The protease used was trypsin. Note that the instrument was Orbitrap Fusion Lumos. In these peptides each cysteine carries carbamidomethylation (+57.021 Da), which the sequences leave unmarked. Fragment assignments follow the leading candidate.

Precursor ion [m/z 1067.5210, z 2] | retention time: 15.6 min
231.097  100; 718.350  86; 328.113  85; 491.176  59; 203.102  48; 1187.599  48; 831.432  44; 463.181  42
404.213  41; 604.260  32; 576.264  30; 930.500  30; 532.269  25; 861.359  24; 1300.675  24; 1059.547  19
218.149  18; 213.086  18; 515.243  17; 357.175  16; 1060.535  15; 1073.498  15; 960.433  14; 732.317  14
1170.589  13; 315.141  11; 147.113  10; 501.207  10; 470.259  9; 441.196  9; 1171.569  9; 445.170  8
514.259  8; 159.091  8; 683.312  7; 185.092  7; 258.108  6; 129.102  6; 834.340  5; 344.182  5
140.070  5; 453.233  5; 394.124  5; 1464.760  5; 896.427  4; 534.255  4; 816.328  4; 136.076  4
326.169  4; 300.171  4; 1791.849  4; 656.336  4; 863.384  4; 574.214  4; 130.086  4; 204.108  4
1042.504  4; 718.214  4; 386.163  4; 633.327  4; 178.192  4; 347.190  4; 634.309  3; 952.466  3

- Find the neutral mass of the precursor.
  2133.027 Da, calculated as (m/z − 1.00728) × 2.

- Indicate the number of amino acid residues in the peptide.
  Its length is 18 residues.

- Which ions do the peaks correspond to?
  231.097: b2
718.350: y6
328.113: internal-PDD
491.176: internal-PDDY
203.102: a2
1187.599: y10
831.432: y7
404.213: y4
604.260: internal-PDDYI
930.500: y8
532.269: y5
1300.675: y11
1059.547: y9
218.149: y2
213.086: b2-H2O
515.243: y5-NH3
357.175: internal-QEV
732.317: internal-PDDYIQ
1170.589: y10-NH3
147.113: y1
501.207: internal-WQGE
470.259: internal-IQEV
441.196: internal-LPDD
514.259: y5-H2O
159.091: Imm-W
258.108: internal-QE
129.102: y1-H2O
834.340: b7
344.182: b3
394.124: internal-DDY
534.255: internal-YIQE
816.328: b7-H2O
136.076: Imm-Y
326.169: b3-H2O
300.171: internal-IW
130.086: y1-NH3
204.108: a2 M+1
1042.504: y9-NH3
386.163: internal-QGEA
347.190: y3
952.466: y16^2+

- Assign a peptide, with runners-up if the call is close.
  TELPDDYIQEVIWQGEAK
Match probability: 99%
Runners-up: -

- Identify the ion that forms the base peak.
  m/z 231.097 is labelled b2, which refers to the first 2 residues (TE), charge 1+.

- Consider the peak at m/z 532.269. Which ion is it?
  The peak at m/z 532.269 is y5: the last 5 residues (QGEAK), charge 1+.